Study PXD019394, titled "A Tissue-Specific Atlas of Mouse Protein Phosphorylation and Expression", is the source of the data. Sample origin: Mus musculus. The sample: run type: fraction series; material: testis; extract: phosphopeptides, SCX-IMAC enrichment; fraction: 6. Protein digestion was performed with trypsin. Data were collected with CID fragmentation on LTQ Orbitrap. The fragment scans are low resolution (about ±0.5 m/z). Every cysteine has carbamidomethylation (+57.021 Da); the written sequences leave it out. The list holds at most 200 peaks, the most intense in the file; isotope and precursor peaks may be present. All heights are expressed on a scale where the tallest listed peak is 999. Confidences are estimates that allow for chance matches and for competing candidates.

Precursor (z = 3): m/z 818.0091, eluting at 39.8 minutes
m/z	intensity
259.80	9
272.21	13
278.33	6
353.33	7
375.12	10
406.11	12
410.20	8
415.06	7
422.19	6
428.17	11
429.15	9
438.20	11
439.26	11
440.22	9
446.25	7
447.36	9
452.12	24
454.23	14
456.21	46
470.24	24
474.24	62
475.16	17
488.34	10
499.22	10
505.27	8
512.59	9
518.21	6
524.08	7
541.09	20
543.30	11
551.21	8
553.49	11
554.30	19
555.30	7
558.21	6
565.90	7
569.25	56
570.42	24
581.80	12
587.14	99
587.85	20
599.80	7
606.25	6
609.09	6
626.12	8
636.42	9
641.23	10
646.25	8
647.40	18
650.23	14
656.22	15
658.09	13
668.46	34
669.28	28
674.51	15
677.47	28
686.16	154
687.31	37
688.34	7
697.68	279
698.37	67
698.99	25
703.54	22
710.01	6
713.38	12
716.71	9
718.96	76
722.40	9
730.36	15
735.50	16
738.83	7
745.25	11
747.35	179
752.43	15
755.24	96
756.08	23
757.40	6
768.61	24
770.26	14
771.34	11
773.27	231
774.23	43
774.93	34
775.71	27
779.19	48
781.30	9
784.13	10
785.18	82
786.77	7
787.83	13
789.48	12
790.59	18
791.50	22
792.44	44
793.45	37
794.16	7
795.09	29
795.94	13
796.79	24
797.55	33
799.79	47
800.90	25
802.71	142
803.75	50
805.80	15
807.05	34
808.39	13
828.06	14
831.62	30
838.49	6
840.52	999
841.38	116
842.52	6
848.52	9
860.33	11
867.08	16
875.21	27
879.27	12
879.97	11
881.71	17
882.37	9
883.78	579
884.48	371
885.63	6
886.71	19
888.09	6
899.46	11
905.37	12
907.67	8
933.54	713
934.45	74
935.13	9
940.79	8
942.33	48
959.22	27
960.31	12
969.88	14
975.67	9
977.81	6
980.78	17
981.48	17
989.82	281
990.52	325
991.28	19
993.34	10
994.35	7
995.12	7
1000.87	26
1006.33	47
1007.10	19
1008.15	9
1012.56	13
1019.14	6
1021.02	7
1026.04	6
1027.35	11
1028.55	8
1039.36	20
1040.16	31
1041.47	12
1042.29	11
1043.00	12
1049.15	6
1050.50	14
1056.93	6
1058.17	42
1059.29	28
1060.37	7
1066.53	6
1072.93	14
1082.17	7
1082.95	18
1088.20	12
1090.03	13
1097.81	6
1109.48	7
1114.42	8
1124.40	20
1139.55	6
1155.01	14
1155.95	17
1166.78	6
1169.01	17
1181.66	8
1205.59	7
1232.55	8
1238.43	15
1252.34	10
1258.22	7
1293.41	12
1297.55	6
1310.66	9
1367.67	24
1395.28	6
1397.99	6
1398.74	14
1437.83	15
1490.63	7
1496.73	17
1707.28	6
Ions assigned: 697.68 y11^2; 747.35 y12^2 +V; 840.52 y14^2 +GE; 883.78 y15^2 +S; 933.54 y16^2 +V; 989.82 y17^2 +L; 474.24 b5; 587.14 b6 +L; 686.16 b7 +V; 773.27 b8 +S; 959.22 b10 +GE; 802.71 y13-H2O^2; 791.50 y14-H3PO4^2; 755.24 b8-H2O; 785.18 prec-H3PO4^3; 475.16 b5 iso1; 687.31 b7 iso1; 756.08 b8-H2O iso1; 774.23 b8 iso1; 960.31 b10 iso1
Rank 1: GSDDVLVSGEVPECEVGHM[+15.9949]S[+79.9663]PR
Assignment confidence: 98%
Molecular formula: C96H155N28O41PS2
Monoisotopic mass: 2451.0084 Da
Intensity explained: 53%
Backbone bonds with an ion: 6 of 21
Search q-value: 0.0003
Observed mass: 2451.005 Da